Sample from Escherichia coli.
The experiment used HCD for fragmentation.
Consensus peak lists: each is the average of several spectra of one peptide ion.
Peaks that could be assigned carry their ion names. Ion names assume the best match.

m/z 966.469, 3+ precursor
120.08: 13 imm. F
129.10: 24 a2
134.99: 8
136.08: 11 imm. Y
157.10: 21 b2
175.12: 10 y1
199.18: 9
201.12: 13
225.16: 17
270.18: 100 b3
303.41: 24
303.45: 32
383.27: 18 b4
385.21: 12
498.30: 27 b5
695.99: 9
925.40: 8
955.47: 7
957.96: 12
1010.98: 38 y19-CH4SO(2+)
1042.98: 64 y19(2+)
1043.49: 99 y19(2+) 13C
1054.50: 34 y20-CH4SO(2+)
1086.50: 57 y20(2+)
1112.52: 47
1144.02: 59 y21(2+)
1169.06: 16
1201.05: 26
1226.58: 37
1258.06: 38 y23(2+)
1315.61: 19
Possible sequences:
- GVLLDIDSPGGQAAGAFDC[+57.0215]ADM[+15.9949]IYRLR 0.90
Molecular formula: C124H197N35O41S2 | Theoretical neutral mass: 2896.3848 Da | Bonds covered: 8 of 26